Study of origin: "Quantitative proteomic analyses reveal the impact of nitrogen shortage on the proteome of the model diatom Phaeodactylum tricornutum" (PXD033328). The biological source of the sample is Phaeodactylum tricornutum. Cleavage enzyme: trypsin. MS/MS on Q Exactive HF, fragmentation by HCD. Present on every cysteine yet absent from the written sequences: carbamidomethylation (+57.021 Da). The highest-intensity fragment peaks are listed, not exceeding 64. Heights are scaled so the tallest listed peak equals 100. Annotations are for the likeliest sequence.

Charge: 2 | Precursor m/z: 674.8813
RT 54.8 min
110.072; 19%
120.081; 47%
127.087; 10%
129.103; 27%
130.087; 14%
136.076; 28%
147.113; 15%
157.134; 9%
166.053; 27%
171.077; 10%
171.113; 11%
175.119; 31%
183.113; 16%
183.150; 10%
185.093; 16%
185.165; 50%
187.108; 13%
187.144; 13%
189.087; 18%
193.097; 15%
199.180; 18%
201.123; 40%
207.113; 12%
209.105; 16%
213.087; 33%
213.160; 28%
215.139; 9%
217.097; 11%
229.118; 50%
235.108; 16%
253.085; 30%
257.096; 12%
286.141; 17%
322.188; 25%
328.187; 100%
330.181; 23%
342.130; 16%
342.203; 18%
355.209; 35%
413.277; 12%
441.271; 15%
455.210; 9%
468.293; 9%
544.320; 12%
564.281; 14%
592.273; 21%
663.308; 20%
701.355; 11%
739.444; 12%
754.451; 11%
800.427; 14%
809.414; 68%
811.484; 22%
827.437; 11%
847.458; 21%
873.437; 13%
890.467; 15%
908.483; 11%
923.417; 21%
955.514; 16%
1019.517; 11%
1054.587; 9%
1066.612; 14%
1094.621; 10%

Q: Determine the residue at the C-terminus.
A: K, lysine.

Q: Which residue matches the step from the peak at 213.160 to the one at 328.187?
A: The gap comes to 115.027. The residue that fits is aspartate (D), residue mass 115.027.

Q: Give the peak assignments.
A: y1 at 147.113 | y3 at 355.209 | y4 at 468.293 | y7 at 809.414 | y8 at 908.483 | b2 at 213.160 | b3 at 328.187 | b4 at 441.271 | y1-H2O at 129.103 | y1-NH3 at 130.087 | y2-NH3 at 201.123 | y8-H2O at 890.467 | a2 at 185.165 | a4 at 413.277 | IHA internal at 322.188 | PDE internal at 342.130 | LDL internal at 342.203 | PDEIH internal at 592.273 | PDEIHA internal at 663.308 | imm. H at 110.072

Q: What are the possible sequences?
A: VLDLVPDEIHAK
Reliability: 90%

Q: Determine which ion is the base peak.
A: Ion: b3. m/z: 328.187. Corresponds to the first 3 residues (VLD), charge 1+.

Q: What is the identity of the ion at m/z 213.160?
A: m/z 213.160, ion b2, the first 2 residues (VL), charge 1+.

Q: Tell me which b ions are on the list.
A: b2, b3 and b4.